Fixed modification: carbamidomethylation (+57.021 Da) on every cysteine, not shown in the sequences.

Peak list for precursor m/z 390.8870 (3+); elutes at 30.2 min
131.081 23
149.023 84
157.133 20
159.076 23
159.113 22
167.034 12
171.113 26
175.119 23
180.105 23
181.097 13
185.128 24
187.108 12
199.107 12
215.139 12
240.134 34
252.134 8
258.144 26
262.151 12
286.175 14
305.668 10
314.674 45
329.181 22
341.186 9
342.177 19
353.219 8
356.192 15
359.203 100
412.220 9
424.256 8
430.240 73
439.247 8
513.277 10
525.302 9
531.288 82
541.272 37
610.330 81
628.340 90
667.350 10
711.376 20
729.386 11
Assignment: ASVALTPTAPSR
ID confidence: near certain
Competing matches: -
Elemental formula: C50H87N15O17 | Calculated monoisotopic mass: 1169.6404 Da | Precursor error: -1.1 ppm | Protein's organism: Homo sapiens | Precursor neutral mass: 1169.639 Da
Peak labels: 359.203 is y3, 628.340 is y6, 531.288 is y5, 610.330 is y6-H2O, 430.240 is y4, 314.674 is y6²⁺, 240.134 is b3-H2O, 171.113 is int(VA), 258.144 is b3, 185.128 is int(AL), 180.105 is y3²⁺, 131.081 is a2, 159.076 is b2, 175.119 is y1, 329.181 is b4, 159.113 is int(SV-CO), 157.133 is int(AL-CO), 711.376 is y7-H2O, 342.177 is y3-NH3, 356.192 is y7-H2O²⁺, 286.175 is int(ALT), 181.097 is int(TP-H2O), 262.151 is y2, 187.108 is int(SV), 199.107 is int(TP), 215.139 is int(LT), 729.386 is y7, 305.668 is y6-H2O²⁺, 513.277 is y5-H2O, 525.302 is b6-H2O, 424.256 is b5-H2O

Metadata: Biological source: Homo sapiens. Proteins were proteolysed with trypsin. Fragmentation by HCD.